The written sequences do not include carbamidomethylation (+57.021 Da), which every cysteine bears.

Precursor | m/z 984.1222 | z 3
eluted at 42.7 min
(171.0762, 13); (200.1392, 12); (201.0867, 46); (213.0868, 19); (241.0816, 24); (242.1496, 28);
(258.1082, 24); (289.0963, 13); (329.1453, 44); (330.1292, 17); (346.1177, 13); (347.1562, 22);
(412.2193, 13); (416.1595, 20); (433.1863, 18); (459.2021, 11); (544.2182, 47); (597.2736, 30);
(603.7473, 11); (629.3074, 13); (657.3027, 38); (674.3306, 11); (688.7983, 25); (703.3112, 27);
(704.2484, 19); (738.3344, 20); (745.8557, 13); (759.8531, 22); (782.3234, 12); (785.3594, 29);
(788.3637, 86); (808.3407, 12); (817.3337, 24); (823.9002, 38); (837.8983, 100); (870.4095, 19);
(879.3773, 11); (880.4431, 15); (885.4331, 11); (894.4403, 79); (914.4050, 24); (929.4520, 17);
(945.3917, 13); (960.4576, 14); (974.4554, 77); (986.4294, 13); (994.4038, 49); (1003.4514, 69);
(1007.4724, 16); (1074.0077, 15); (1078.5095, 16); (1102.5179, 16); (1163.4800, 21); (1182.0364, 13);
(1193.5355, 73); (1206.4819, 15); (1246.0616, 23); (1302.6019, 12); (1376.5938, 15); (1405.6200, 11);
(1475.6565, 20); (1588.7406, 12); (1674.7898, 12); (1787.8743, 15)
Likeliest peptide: KAPDAGGCLHADPDLGVLCPTGCQLQEA [0.99]
PTMs: only the fixed ones
Molecular formula: C122H196N36O43S3
Calculated mass: 2949.3419 Da
Error: +1.0 ppm
Protein's organism: Homo sapiens
Precursor neutral mass: 2949.345 Da
Cleavage: one end was not made by the enzyme
Residues the ladder does not order: K1-A2, P3-D4, A5-L9, P13-D14, P20-C23, Q26-A28
Ion assignments: 837.8983 = b17^2, 788.3637 = b16^2, 894.4403 = b18^2, 974.4554 = b19^2, 1193.5355 = b12, 1003.4514 = y9, 544.2182 = PTGCQ internal, 201.0867 = y2-H2O, 329.1453 = y3-H2O, 657.3027 = PTGCQL internal, 597.2736 = b12^2, 242.1496 = QL internal, 703.3112 = b14^2, 258.1082 = QE internal, 1246.0616 = b24^2, 759.8531 = b15^2, 347.1562 = y3, 1163.4800 = y10, 416.1595 = CPTG internal, 870.4095 = b9, 213.0868 = PD internal, 330.1292 = y3-NH3, 1078.5095 = b11, 1007.4724 = b10, 1787.8743 = b18, 289.0963 = CQ internal, 346.1177 = GCQ internal, 986.4294 = y9-NH3, 412.2193 = b4, 1182.0364 = b23^2, 1674.7898 = b17, 200.1392 = b2, 1302.6019 = b25^2, 459.2021 = GCQL internal, 1405.6200 = b14, 885.4331 = b18-H2O^2

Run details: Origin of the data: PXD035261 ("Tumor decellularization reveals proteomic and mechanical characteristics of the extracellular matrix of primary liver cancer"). Sample: Homo sapiens. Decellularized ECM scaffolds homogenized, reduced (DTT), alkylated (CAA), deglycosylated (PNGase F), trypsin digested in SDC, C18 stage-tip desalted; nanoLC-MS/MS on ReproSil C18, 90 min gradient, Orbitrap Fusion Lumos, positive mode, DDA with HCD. The proteins underwent trypsin digestion. Data were collected with HCD fragmentation on Orbitrap Fusion Lumos.